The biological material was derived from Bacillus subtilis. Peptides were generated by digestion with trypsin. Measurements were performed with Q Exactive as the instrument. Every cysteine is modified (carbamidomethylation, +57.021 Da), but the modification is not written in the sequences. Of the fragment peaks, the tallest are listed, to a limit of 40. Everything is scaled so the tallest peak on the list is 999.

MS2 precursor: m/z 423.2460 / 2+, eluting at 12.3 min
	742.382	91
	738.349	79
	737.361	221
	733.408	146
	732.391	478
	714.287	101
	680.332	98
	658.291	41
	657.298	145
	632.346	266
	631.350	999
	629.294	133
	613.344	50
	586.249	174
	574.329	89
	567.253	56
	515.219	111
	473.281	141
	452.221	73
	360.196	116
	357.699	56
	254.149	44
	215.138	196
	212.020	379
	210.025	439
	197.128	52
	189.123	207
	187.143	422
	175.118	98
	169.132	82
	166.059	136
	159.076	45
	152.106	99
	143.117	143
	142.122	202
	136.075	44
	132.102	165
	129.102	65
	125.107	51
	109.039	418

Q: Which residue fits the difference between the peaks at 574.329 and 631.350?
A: The gap comes to 57.021. The residue that fits is glycine (G), residue mass 57.021.

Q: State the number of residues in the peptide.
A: Length: 8 residues.

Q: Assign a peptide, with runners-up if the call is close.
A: LTGTINAR
How sure: 85%
Next best: LTGTLNAR (15%)
Leucine and isoleucine cannot be told apart here.

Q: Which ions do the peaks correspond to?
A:
mz,ion
175.118,y1+
360.196,y3+
473.281,y4+
574.329,y5+
631.350,y6+
732.391,y7+
215.138,b2+
613.344,y6-H2O+
357.699,y7-H2O++
197.128,b2-H2O+
254.149,b3-H2O+
187.143,a2+

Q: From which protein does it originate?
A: Alpha-amylase (amyE, P00691), residues 451 to 458.

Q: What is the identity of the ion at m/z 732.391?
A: At m/z 732.391 the ion is y7+, which denotes the last 7 residues (TGTINAR), charge 1+.